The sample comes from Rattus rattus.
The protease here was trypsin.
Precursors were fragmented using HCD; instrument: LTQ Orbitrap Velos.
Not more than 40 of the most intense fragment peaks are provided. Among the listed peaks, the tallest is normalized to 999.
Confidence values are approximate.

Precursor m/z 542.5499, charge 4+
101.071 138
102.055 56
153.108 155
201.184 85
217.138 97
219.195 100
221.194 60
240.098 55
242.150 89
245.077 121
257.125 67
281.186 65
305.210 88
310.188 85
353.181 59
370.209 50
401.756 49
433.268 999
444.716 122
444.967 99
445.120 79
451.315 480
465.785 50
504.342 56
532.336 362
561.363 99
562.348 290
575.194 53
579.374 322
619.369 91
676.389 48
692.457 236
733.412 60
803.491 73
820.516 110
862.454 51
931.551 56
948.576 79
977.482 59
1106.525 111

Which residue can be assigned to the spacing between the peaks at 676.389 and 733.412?
The residue matching the gap of 57.023 is glycine (G), residue mass 57.021.

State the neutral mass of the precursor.
First m/z − 1.00728, then × 4: 2166.170 Da.

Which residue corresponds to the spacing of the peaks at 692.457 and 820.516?
The spacing comes out at 128.059. That corresponds to glutamine (Q), residue mass 128.059.

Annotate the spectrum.
101.071 immonium Q | 102.055 immonium E | 242.150 int(IQ) | 245.077 int(ED) | 257.125 int(QQ) | 305.210 whole tag | 370.209 int(IQQ) | 433.268 b1 | 451.315 y1 | 504.342 a2 | 532.336 b2 | 561.363 y2-H2O | 562.348 y2-NH3 | 579.374 y2 | 619.369 b3 | 676.389 b4 | 692.457 y3 | 733.412 b5 | 803.491 y4-NH3 | 820.516 y4 | 862.454 b6 | 931.551 y5-NH3 | 948.576 y5 | 977.482 b7 | 1106.525 b8

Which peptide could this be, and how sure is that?
[iTRAQ8plex]-QVSGGEDEIQQLQK[iTRAQ8plex] (99%)

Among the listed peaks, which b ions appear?
b1, b2, b3, b4, b5, b6, b7 and b8.